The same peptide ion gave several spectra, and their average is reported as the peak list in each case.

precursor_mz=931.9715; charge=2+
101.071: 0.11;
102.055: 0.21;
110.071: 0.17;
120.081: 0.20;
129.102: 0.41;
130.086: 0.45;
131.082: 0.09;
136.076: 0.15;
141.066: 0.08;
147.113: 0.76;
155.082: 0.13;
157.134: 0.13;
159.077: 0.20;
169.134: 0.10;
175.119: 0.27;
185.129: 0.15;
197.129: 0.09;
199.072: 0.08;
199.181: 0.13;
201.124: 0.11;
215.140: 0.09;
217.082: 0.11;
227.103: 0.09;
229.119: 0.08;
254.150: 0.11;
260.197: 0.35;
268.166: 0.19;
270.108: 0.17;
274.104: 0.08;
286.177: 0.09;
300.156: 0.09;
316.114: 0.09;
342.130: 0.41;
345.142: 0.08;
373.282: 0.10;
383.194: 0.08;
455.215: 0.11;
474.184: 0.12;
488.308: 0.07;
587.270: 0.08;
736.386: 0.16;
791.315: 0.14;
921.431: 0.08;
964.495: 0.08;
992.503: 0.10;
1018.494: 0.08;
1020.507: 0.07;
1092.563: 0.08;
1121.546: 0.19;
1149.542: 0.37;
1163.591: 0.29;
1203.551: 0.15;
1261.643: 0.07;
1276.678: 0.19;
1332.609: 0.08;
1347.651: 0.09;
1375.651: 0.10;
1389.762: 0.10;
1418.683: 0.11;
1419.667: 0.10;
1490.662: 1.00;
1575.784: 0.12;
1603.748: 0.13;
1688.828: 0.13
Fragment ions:
m/z 101.071: Q immonium
m/z 102.055: E immonium
m/z 129.102: y1-H2O+
m/z 130.086: y1-NH3+
m/z 131.082: a2+
m/z 141.066: b2-H2O+
m/z 147.113: y1+
m/z 157.134: int(LA-CO)
m/z 159.077: b2+
m/z 185.129: int(LA)
m/z 199.072: int(SE-H2O)
m/z 201.124: int(DL-CO)
m/z 217.082: int(SE)
m/z 227.103: int(PE)
m/z 229.119: int(DL)
m/z 260.197: y2+
m/z 270.108: b3-H2O+
m/z 274.104: int(SEG)
m/z 300.156: int(GEL)
m/z 316.114: int(EGE)
m/z 342.130: int(PED)
m/z 345.142: b4+
m/z 373.282: y3+
m/z 455.215: int(PEDL)
m/z 474.184: b5+
m/z 488.308: y4+
m/z 587.270: b6+
m/z 964.495: y8+
m/z 1092.563: y9+
m/z 1121.546: a11+
m/z 1149.542: b11+
m/z 1163.591: y10+
m/z 1276.678: y11+
m/z 1389.762: y12+
m/z 1490.662: b14+
m/z 1603.748: b15+
ID: ASEGELLAQVEPEDLIK plus a sodium ion in place of a proton (+21.982 Da), site not determined - 99%
Taxon: Escherichia coli

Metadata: Source organism: Escherichia coli. Fragmentation mode: HCD.